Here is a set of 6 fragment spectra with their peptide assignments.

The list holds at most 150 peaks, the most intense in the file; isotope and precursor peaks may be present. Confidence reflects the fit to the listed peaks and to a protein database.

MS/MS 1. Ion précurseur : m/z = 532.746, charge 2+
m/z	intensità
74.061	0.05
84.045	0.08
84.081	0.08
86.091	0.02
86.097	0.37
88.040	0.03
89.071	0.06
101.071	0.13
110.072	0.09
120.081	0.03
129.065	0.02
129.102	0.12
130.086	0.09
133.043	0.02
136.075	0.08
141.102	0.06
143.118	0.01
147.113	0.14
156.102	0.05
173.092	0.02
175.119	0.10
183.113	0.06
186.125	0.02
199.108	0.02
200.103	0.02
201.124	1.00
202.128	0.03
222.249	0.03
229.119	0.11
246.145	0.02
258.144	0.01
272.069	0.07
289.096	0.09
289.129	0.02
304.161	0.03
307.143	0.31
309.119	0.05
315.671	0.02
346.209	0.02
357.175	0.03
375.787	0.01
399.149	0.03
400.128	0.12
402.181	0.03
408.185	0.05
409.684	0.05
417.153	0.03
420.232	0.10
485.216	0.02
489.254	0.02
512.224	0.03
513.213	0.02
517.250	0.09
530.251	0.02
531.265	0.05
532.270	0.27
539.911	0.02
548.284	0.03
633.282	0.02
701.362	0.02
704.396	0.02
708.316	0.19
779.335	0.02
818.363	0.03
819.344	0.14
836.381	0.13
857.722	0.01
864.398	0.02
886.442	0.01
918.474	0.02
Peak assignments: 84.045 immonium Q-NH3, 84.081 immonium K-NH3, 86.097 immonium L/I, 88.040 a1, 101.071 immonium Q, 129.102 y1-H2O, 130.086 y1-NH3, 133.043 immonium C(cam), 147.113 y1, 201.124 a2, 202.128 a2 iso1, 229.119 b2, 289.096 QC(+57.02) internal, 307.143 y2, 357.175 b3, 402.181 IQC(+57.02) internal, 417.153 QC(+57.02)Q internal, 420.232 y3, 548.284 y4, 708.316 y5, 819.344 y6-NH3, 836.381 y6
Best hit: DIQC(+57.02)QIC(+57.02)K
Match probability: 0.99
Modified residues: carbamidomethylation on C4 and carbamidomethylation on C7
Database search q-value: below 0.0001

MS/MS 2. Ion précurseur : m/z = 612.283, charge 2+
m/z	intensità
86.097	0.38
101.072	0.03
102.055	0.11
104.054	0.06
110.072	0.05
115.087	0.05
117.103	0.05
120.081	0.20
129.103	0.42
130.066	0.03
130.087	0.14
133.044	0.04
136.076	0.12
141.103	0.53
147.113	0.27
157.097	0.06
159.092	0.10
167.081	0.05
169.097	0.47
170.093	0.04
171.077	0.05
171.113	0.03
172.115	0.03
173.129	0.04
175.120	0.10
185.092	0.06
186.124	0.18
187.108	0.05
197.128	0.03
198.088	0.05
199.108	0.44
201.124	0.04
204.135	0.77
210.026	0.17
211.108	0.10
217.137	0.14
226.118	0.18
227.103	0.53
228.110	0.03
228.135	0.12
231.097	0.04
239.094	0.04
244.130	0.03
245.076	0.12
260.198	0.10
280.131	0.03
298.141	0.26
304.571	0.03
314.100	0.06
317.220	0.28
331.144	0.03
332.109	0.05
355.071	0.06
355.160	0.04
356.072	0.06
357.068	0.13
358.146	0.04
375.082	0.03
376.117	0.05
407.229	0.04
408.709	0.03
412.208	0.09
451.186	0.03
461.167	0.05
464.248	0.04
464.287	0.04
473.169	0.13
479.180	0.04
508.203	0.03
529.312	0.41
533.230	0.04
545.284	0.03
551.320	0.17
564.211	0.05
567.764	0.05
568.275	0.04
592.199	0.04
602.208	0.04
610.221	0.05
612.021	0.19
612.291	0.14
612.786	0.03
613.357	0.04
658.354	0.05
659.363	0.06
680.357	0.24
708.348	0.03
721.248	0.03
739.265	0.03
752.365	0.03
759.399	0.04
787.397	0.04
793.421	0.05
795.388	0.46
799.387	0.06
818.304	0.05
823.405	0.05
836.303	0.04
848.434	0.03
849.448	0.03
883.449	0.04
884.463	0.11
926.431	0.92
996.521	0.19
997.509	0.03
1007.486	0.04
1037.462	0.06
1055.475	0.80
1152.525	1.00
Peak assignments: 86.097 immonium L/I, 102.055 immonium E, 104.054 immonium M, 120.081 immonium F, 129.103 y1-H2O, 130.087 y1-NH3, 141.103 a2, 147.113 y1, 169.097 b2, 171.113 IG internal, 186.124 y2-H2O, 187.108 y2-NH3, 199.108 PE-CO internal, 204.135 y2, 227.103 PE internal, 245.076 DE internal, 280.131 b3-H2O, 298.141 b3, 314.100 DES-H2O internal, 317.220 y3, 332.109 DES internal, 358.146 PEM internal, 376.117 EMD internal, 464.287 y4, 473.169 PEMD internal, 479.180 DESF internal, 551.320 y5, 567.764 y10-H2O++, 680.357 y6, 795.388 y7, 926.431 y8, 1037.462 y9-H2O, 1055.475 y9, 1152.525 y10
Best hit: APEMDESFIGK
Match probability: 0.99
Modified residues: none
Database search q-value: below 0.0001

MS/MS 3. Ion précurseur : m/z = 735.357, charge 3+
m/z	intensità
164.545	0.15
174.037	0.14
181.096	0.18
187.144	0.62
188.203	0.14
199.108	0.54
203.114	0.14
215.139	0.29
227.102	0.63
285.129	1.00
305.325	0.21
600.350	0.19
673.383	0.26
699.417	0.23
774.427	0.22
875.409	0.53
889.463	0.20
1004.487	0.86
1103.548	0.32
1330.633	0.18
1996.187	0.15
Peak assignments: 181.096 PT-H2O internal, 187.144 y3++, 199.108 PT internal, 215.139 b2, 227.102 PE internal, 673.383 y6, 774.427 y7, 875.409 b8, 889.463 y8, 1004.487 y9, 1103.548 y10
Best hit: TLEFDPTAPEVDDTGDQLLK
Match probability: 0.90
Modified residues: none
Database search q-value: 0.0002

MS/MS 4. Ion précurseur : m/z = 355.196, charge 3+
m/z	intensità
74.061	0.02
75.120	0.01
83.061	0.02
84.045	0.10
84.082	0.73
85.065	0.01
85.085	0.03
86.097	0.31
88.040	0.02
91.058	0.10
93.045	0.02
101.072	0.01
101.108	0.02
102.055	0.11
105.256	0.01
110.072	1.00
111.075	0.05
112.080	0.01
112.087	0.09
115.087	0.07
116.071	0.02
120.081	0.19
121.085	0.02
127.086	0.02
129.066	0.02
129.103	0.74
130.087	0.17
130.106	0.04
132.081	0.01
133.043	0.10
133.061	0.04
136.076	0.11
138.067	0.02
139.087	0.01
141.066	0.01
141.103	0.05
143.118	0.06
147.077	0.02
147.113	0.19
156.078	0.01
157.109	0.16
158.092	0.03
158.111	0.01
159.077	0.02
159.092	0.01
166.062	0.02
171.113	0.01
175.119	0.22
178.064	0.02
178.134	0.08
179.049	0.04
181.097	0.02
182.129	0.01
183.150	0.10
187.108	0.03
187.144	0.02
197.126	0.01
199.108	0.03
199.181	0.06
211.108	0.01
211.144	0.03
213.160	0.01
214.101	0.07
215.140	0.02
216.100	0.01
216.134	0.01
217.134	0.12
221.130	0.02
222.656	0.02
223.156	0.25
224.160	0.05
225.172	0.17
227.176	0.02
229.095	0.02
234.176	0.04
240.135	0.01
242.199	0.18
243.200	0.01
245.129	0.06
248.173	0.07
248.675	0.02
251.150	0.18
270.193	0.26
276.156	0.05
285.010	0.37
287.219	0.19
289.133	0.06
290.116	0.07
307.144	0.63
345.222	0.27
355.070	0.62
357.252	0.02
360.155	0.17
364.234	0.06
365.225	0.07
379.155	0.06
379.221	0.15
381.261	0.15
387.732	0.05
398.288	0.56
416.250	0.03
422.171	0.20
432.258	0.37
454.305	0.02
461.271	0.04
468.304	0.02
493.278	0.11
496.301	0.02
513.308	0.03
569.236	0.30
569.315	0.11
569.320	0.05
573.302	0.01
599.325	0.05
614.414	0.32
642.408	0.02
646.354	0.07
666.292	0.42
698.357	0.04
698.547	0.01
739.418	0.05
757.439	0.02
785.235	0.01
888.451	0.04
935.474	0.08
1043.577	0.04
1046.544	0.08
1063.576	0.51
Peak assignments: 74.061 y1++, 84.082 immonium K-NH3, 85.085 immonium K-NH3 iso1, 86.097 immonium L/I, 88.040 immonium D, 101.108 immonium K, 112.087 immonium R-NH3, 120.081 immonium F, 121.085 immonium F iso1, 127.086 b2-NH3++, 129.103 y1-H2O, 130.087 y1-NH3, 130.106 y1-H2O iso1, 133.043 immonium C(cam), 147.113 y1, 242.199 a2, 243.200 a2 iso1, 248.173 b4++, 248.675 b4++ iso1, 270.193 b2, 289.133 y2-H2O, 290.116 y2-NH3, 307.144 y2, 360.155 PFD internal, 379.221 b6++, 381.261 b3-NH3, 398.288 b3, 422.171 y3, 569.236 y4, 614.414 a5, 642.408 b5, 666.292 y5, 739.418 b6-H2O, 757.439 b6, 1063.576 p
Best hit: RLKPFDC(+57.02)K
Match probability: 0.99
Modified residues: carbamidomethylation on C7
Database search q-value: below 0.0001

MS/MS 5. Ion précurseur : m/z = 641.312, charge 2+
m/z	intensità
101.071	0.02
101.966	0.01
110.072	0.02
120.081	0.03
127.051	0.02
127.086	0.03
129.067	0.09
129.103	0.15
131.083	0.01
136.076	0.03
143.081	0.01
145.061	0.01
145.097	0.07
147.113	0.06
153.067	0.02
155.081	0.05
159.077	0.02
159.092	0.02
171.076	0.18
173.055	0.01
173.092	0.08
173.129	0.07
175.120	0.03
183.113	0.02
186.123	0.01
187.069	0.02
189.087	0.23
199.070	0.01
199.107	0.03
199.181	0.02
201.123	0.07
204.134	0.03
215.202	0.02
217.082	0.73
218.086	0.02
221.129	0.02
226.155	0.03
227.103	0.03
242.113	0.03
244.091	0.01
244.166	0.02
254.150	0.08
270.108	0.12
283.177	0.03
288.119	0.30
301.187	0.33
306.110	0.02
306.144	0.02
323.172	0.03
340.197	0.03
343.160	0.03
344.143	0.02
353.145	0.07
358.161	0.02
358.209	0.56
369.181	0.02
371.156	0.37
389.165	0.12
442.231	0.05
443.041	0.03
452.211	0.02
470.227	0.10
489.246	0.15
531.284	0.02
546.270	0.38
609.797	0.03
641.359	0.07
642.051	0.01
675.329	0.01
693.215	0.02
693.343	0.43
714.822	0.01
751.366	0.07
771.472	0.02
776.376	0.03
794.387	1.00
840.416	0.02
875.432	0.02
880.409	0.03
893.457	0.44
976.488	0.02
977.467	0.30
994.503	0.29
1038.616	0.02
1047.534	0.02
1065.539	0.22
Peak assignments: 120.081 immonium F, 127.086 GP-CO internal, 129.103 y1-H2O, 145.097 AT-CO internal, 147.113 y1, 155.081 GP internal, 159.077 DA-CO internal, 173.092 AT internal, 173.129 TV-CO internal, 183.113 TV-H2O internal, 186.123 y2-H2O, 187.069 DA internal, 189.087 a2, 199.070 b2-H2O, 201.123 TV internal, 204.134 y2, 217.082 b2, 218.086 b2 iso1, 270.108 b3-H2O, 283.177 y3-H2O, 288.119 b3, 301.187 y3, 306.144 TFG internal, 340.197 y4-H2O, 358.209 y4, 371.156 b4-H2O, 389.165 b4, 470.227 b5-H2O, 489.246 y5, 546.270 y6, 693.343 y7, 776.376 y8-H2O, 794.387 y8, 893.457 y9, 976.488 y10-H2O, 977.467 y10-NH3, 994.503 y10, 1047.534 y11-H2O, 1065.539 y11
Best hit: TDATVTFGMGPGK
Match probability: 0.99
Modified residues: none
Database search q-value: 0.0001

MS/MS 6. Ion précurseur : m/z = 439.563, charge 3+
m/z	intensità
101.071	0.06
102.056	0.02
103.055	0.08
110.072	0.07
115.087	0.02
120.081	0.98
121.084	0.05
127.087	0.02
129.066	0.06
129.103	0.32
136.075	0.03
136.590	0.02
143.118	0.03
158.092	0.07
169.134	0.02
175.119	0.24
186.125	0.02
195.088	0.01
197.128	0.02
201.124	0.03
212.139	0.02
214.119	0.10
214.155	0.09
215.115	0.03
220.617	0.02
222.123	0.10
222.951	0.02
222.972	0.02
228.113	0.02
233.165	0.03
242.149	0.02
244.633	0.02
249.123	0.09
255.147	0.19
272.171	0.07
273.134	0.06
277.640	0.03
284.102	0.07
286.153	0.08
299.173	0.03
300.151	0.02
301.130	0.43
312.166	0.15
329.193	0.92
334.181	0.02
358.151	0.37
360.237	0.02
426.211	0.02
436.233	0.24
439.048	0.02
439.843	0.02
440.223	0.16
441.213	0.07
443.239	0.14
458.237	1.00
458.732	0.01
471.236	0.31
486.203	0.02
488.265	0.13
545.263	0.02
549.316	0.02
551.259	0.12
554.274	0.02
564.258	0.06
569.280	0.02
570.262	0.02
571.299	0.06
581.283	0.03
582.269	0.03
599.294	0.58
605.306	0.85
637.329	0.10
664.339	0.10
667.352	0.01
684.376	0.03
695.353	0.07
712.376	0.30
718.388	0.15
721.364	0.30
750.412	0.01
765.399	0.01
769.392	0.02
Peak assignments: 101.071 immonium Q, 102.056 immonium E, 110.072 immonium H, 120.081 immonium F, 121.084 immonium F iso1, 136.075 immonium Y, 136.590 y2++, 158.092 y1-NH3, 175.119 y1, 195.088 HG internal, 214.155 IQ-CO internal, 220.617 y4-H2O++, 242.149 IQ internal, 255.147 y2-NH3, 272.171 y2, 273.134 a2, 299.173 GIQ internal, 300.151 b5++, 301.130 b2, 312.166 y3-NH3, 329.193 y3, 358.151 b3, 436.233 HGIQ internal, 440.223 y4-H2O, 441.213 y4-NH3, 443.239 a4, 458.237 y4, 471.236 b4, 571.299 a5, 581.283 b5-H2O, 582.269 b5-NH3, 599.294 b5, 605.306 y5, 695.353 b6-NH3, 712.376 b6, 718.388 y6
Best hit: YHGIQIFEGPR
Match probability: 0.99
Modified residues: none
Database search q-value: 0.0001

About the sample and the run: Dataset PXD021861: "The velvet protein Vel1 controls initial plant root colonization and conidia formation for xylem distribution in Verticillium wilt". The sample was obtained from Verticillium dahliae JR2. Protein digestion was performed with trypsin. Note that the instrument was Q Exactive HF. These are deconvoluted peaks, so an ion of higher charge, the precursor included, can appear at its 1+ m/z.